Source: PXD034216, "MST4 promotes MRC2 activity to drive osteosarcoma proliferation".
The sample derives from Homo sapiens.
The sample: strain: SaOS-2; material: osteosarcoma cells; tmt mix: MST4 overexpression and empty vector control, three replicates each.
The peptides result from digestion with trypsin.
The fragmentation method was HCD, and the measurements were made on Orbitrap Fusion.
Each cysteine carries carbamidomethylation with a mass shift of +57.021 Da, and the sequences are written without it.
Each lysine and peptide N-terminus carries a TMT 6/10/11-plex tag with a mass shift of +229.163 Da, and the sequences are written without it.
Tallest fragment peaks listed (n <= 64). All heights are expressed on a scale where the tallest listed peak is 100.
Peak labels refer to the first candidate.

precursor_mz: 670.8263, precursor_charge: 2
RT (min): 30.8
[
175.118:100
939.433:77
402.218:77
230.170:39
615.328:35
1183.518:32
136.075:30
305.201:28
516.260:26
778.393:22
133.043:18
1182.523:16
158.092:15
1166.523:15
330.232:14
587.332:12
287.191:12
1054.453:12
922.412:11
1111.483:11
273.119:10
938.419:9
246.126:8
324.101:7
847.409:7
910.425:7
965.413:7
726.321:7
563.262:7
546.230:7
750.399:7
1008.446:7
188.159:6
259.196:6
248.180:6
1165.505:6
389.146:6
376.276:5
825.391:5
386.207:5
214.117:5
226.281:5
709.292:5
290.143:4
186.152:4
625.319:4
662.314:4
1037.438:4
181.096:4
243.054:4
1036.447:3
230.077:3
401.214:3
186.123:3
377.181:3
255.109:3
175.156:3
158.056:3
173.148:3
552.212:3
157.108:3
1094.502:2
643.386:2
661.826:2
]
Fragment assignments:
ion	m/z
y1	175.118
y2	290.143
y4	563.262
y5	726.321
y6	825.391
y7	939.433
y8	1054.453
b1	287.191
b2	402.218
b3	516.260
b4	615.328
b5	778.393
b6	938.419
b8	1166.523
y1-H2O	157.108
y1-NH3	158.092
y2-NH3	273.119
y3-NH3	386.207
y4-NH3	546.230
y5-NH3	709.292
y7-NH3	922.412
y8-H2O	1036.447
y8-NH3	1037.438
a1	259.196
a4	587.332
a5	750.399
a6	910.425
parent-H2O^2+	661.826
parent-NH3^2+	662.314
internal-NV-CO	186.123
internal-NV	214.117
internal-N[+0.9840]N	230.077
internal-YC	324.101
internal-NVY	377.181
internal-CLD	389.146
internal-YCLD	552.212
C(cam) immonium	133.043
Y immonium	136.075
whole tag	230.170
Possible peptides: {"GN[+0.9840]NVYCLDR": "99%"}
Modifications: deamidation on N2 | Formula: C53[13C]4H90N15[15N]O19S | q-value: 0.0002 | Protein: Coatomer subunit alpha (COPA, P53621)